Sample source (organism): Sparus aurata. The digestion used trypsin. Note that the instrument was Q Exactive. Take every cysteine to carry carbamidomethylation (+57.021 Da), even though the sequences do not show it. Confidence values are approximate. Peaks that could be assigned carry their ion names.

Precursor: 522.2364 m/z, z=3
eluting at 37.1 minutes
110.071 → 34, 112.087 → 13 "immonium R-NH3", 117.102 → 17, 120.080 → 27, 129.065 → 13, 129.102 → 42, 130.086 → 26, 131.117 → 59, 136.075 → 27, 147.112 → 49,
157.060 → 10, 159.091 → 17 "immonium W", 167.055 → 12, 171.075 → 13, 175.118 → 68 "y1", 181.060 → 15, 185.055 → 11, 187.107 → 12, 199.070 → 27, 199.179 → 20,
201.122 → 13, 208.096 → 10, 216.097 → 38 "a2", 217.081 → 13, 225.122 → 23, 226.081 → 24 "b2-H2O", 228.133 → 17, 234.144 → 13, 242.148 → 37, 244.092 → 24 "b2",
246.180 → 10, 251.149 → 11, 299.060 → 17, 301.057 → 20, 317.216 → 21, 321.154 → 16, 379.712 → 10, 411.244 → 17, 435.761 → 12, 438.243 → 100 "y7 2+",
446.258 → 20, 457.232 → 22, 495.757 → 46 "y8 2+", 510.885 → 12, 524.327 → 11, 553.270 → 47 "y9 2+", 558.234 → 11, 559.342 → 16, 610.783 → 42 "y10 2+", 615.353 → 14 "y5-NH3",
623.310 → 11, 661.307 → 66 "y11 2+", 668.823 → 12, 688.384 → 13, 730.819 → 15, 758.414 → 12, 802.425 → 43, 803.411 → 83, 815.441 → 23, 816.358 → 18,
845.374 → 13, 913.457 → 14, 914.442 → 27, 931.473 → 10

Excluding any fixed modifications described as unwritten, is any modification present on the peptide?
Negative.

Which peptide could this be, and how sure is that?
1. NETDDDGWTTVRR (near certain, 99%)

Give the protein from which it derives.
Eukaryotic translation initiation factor 3 subunit A (EIF3A, A0A671XTV4), residues 1219 to 1231.

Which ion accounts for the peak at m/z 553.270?
m/z 553.270, ion y9 2+, the last 9 residues (DDGWTTVRR), charge 2+.